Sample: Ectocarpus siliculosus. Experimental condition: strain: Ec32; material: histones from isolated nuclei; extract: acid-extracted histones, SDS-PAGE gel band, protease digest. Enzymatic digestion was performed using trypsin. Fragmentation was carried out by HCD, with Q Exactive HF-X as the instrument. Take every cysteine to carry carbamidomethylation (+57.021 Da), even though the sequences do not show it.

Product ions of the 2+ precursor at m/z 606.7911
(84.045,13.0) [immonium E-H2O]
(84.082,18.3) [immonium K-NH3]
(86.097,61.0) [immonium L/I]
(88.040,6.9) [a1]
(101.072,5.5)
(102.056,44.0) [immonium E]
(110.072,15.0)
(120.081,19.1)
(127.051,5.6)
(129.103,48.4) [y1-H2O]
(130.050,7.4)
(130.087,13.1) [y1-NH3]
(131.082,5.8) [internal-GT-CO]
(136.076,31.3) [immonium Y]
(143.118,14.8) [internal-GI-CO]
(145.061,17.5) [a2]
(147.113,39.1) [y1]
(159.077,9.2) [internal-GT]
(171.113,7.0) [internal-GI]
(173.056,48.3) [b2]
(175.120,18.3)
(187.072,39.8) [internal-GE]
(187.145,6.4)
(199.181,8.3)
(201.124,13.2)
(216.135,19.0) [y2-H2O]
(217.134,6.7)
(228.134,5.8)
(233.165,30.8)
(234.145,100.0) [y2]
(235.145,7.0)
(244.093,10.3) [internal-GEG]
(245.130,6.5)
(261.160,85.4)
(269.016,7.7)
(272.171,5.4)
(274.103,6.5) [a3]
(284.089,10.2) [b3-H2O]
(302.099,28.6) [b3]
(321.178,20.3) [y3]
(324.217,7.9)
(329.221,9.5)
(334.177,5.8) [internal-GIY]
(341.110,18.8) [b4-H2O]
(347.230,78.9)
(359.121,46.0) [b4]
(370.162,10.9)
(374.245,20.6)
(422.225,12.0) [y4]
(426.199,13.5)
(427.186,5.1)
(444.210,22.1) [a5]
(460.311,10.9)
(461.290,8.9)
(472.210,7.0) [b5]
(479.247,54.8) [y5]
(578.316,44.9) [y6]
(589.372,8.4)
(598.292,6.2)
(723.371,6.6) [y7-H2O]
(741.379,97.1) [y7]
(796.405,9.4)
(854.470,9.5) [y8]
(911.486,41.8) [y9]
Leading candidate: N(deam)GEGIYVGTSSK, firm
Mods: deamidation on N1 | Elemental formula: C51H81N13O21 | Calculated mass: 1211.5670 Da | Precursor mass error: +0.5 ppm | Backbone bonds with an ion: 10 of 11 | Stretches of unproven order: N1-G2